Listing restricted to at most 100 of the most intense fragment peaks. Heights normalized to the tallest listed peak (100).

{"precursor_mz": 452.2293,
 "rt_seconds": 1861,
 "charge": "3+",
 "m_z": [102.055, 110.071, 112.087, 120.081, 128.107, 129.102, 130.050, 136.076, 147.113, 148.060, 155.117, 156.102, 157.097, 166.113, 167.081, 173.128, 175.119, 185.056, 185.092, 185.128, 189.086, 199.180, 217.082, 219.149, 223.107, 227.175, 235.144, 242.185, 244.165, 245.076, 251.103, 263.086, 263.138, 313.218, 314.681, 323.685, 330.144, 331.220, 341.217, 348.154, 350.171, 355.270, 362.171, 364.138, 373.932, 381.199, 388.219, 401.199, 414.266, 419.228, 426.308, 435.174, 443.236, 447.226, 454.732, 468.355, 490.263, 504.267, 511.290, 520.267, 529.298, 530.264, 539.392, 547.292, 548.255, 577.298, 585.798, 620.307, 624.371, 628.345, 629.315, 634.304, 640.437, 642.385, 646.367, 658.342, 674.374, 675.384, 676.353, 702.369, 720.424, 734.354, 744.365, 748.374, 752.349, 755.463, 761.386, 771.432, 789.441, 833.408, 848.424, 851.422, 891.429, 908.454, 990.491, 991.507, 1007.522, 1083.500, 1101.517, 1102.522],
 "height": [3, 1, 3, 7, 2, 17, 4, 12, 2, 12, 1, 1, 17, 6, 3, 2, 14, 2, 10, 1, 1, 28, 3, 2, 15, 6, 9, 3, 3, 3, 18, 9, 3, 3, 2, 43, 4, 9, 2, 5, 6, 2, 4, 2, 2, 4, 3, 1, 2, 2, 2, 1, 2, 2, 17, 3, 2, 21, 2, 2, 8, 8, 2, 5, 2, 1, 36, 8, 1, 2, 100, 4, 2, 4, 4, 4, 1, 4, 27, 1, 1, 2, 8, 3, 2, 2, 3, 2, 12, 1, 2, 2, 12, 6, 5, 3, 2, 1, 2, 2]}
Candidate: PSYVFDVSERR
Probability correct: 0.99
PTMs: none
Theoretical neutral mass: 1353.6677 Da
Error: -1.2 ppm
Share of listed intensity explained: 65%
Bonds covered: 9 of 10
Observed mass: 1353.666 Da
Order not fixed by the main ion series: S8-E9
Identified fragments: [(175.119, "y1 +R"), (331.220, "y2 +R"), (166.113, "y2^2"), (547.292, "y4 +SE"), (646.367, "y5 +V"), (323.685, "y5^2"), (761.386, "y6 +D"), (381.199, "y6^2"), (908.454, "y7 +F"), (454.732, "y7^2"), (1007.522, "y8 +V"), (504.267, "y8^2"), (585.798, "y9^2 +Y"), (629.315, "y10^2 +S"), (185.092, "b2 +PS"), (348.154, "b3 +Y"), (447.226, "b4 +V"), (443.236, "y3-NH3"), (530.264, "y4-NH3"), (314.681, "y5-H2O^2"), (744.365, "y6-NH3"), (891.429, "y7-NH3"), (990.491, "y8-NH3"), (620.307, "y10-H2O^2"), (167.081, "b2-H2O"), (330.144, "b3-H2O"), (157.097, "a2"), (419.228, "a4"), (189.086, "internal SE-CO"), (217.082, "internal SE"), (223.107, "internal SY-CO"), (235.144, "internal YV-CO"), (251.103, "internal SY"), (263.138, "internal YV"), (350.171, "internal SYV"), (362.171, "internal VFD"), (102.055, "immonium E"), (112.087, "immonium R-NH3"), (120.081, "immonium F"), (136.076, "immonium Y")]

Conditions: The sample: run type: standard. Fragmentation by HCD. Sample: chemically synthesised peptides.